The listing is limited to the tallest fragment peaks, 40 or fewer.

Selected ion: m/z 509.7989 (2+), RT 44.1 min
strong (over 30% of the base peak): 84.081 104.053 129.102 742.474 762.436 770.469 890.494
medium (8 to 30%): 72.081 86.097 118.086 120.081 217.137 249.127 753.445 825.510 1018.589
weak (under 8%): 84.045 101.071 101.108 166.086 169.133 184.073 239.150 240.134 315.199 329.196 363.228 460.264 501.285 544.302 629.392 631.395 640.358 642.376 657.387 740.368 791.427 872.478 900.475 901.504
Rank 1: KQMRILMV
Posterior probability: 0.99
Share of listed intensity explained: 78%
Bond coverage: 7 of 7
Measured neutral mass: 1017.583 Da
Explained peaks: imm. V at 72.081, imm. Q-17 at 84.045, imm. K-17 at 84.081, imm. L/I at 86.097, imm. Q at 101.071, a1 at 101.108, imm. M at 104.053, y1 at 118.086, b2-18 at 239.150, b2-17 at 240.134, y2 at 249.127, b5^2+ at 329.196, p-17^2+ at 501.285, b4 at 544.302, a5 at 629.392, y5 at 631.395, b5-17 at 640.358, b5 at 657.387, a6 at 742.474, b6-17 at 753.445, y6 at 762.436, b6 at 770.469, y7 at 890.494, b7 at 901.504, p at 1018.589

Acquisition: The origin of the sample is Homo sapiens. The sample: material: ovarian tumor tissue; clinical group: high-grade serous ovarian carcinoma; extract: MHC class I immunoprecipitated peptides (W6/32). The experiment did not involve protease digestion of the sample. Acquired on Q Exactive HF.